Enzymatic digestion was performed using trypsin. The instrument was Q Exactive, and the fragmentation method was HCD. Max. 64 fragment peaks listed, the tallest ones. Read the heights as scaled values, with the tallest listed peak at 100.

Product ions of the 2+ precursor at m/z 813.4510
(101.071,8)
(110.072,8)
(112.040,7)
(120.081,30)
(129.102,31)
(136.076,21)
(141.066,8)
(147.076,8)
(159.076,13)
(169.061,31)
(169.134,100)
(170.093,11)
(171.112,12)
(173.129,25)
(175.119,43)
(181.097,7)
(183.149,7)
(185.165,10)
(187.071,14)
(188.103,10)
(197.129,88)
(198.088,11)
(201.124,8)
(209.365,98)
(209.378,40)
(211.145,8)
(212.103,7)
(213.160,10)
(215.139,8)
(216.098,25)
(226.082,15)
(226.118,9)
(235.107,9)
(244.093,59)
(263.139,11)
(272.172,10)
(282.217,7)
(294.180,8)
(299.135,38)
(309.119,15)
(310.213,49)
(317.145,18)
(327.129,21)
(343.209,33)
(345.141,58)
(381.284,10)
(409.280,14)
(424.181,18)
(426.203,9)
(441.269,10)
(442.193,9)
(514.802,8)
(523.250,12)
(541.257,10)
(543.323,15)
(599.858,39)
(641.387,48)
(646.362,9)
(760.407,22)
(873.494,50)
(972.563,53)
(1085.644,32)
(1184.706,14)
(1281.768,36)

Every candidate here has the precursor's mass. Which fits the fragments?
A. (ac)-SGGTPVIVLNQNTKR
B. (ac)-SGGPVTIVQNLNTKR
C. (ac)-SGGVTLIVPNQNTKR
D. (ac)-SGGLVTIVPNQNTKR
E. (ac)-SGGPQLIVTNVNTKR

(ac)-SGGTPVIVLNQNTKR, labeled A.

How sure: secure
Annotation:
m/z 101.07: immonium Q
m/z 159.08: a(2)
m/z 169.06: b(2)-18
m/z 169.13: internal PV-28
m/z 175.12: y(1)
m/z 185.17: internal VI-28
m/z 187.07: b(2)
m/z 197.13: internal PV
m/z 213.16: internal VI
m/z 216.10: a(3)
m/z 226.08: b(3)-18
m/z 244.09: b(3)
m/z 310.21: internal PVI
m/z 317.15: a(4)
m/z 327.13: b(4)-18
m/z 345.14: b(4)
m/z 409.28: internal PVIV
m/z 424.18: b(5)-18
m/z 442.19: b(5)
m/z 523.25: b(6)-18
m/z 541.26: b(6)
m/z 543.32: y(9)^2+
m/z 641.39: y(11)^2+
m/z 646.36: y(5)
m/z 760.41: y(6)
m/z 873.49: y(7)
m/z 972.56: y(8)
m/z 1085.64: y(9)
m/z 1184.71: y(10)
m/z 1281.77: y(11)